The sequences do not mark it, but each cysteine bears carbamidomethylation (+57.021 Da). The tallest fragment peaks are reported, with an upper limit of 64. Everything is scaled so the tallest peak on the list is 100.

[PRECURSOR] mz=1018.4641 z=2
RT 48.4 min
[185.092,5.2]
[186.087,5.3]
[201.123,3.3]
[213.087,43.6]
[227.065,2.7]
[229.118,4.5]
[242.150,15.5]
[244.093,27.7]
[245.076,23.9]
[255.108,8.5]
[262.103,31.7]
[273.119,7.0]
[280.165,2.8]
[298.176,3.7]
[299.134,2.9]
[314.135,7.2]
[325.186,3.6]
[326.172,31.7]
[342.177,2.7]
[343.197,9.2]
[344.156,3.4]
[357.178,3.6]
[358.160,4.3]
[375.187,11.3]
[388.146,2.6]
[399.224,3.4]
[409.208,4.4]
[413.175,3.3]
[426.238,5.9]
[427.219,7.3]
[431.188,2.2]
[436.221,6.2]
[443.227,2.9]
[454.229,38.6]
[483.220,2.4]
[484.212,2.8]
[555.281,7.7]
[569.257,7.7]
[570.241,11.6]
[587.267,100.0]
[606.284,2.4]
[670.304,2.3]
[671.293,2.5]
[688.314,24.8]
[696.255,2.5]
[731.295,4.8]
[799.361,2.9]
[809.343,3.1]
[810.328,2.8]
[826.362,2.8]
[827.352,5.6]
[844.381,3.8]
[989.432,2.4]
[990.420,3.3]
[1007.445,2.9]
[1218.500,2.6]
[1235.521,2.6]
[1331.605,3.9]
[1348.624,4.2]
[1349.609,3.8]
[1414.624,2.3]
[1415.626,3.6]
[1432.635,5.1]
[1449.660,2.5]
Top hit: ANSASANDLYNNLTPDLQD
Certainty: 0.99
Not ruled out: n/a
Chemical formula: C84H130N24O35
Mass error: +0.3 ppm
Share of listed intensity explained: 87%
Protein match: Soluble lytic murein transglycosylase SdpA (sdpA, A0A0H3C7P1)
Residues: 245-263
Organism: Caulobacter vibrioides
Order not fixed by the main ion series: A1-N2, A6-D8, P15-D16, Q18-D19
Fragment assignments: [(185.092, "PD-CO internal"), (186.087, "b2"), (201.123, "DL-CO internal"), (213.087, "PD internal"), (229.118, "DL internal"), (242.150, "LQ internal"), (244.093, "y2-H2O"), (245.076, "y2-NH3"), (255.108, "b3-H2O"), (262.103, "y2"), (273.119, "b3"), (314.135, "TPD internal"), (326.172, "PDL internal"), (342.177, "NNL internal"), (344.156, "b4"), (357.178, "y3-H2O"), (358.160, "y3-NH3"), (375.187, "y3"), (388.146, "SAND internal"), (413.175, "b5-H2O"), (426.238, "NLTP internal"), (427.219, "LTPD internal"), (431.188, "b5"), (443.227, "NNLT internal"), (454.229, "PDLQ internal"), (484.212, "b6-H2O"), (569.257, "y5-H2O"), (570.241, "y5-NH3"), (587.267, "y5"), (670.304, "y6-H2O"), (671.293, "y6-NH3"), (688.314, "y6"), (731.295, "b8"), (826.362, "b9-H2O"), (827.352, "b9-NH3"), (844.381, "b9"), (989.432, "b10-H2O"), (990.420, "b10-NH3"), (1007.445, "b10"), (1218.500, "b12-NH3"), (1235.521, "b12"), (1348.624, "b13"), (1432.635, "b14-NH3"), (1449.660, "b14")]

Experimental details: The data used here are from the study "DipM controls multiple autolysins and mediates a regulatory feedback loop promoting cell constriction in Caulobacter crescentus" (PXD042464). Material from Caulobacter vibrioides was analysed. Sample details: strain: NA1000 derivative; material: cells; extract: anti-FLAG co-immunoprecipitation after formaldehyde crosslinking. Digestion enzyme: trypsin. Spectra were acquired by HCD fragmentation; the instrument was Q Exactive Plus.